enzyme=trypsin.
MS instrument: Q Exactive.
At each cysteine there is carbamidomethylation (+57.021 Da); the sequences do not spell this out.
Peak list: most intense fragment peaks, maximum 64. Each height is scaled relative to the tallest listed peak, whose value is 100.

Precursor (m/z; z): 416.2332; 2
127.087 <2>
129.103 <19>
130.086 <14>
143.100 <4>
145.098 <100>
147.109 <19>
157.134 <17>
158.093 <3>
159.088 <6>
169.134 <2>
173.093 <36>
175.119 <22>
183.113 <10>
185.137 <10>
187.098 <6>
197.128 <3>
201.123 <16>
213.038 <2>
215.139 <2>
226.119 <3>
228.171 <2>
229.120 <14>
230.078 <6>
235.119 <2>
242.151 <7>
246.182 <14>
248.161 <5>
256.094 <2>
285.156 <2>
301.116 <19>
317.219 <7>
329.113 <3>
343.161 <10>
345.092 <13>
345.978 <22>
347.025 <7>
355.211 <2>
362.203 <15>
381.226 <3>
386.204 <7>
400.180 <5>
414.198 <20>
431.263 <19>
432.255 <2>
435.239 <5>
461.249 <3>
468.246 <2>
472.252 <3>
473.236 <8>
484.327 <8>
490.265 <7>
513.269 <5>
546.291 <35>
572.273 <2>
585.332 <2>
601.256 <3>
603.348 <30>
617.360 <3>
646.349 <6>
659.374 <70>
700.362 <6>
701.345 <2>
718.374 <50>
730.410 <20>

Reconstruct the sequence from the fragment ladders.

Given a precursor m/z of 416.2332 and a charge of 2+, the neutral mass equals 830.452 Da.

y ions in order from the C-terminus, measured from water plus a proton (19.018):
y2 246.182: +227.164 = a mass that would fit K + V
y3 317.219: +71.037 = A
y4 431.263: +114.044 = N
y5 546.291: +115.028 = D
y6 659.374: +113.083 = L/I
y7 730.410: +71.036 = A
From the end of the y ladder to the whole peptide (MH+): 101.05 = T

Combined: TALDNA(227.164 Da). These steps give only the mass of each gap. I and L are not distinguished.

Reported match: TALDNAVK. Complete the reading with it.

227.164 Da is VK, whose residues add up to 227.163.
Total: 830.450 Da calculated, 830.452 Da from the precursor.

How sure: almost certain, 98%
Annotation:
129.10	y1-H2O
130.09	y1-NH3
145.10	a2
173.09	b2
228.17	y2-H2O
230.08	internal DN
246.18	y2
285.16	internal NAV
301.12	internal DNA
317.22	y3
343.16	internal LDN
414.20	internal ALDN
431.26	y4
546.29	y5
659.37	y6
730.41	y7
Looks chimeric with: IDLQNTK (2+, m/z 416.23): b2 229.12, y2 248.16, y3 362.20, y4 490.27, y5 603.35, y6 718.37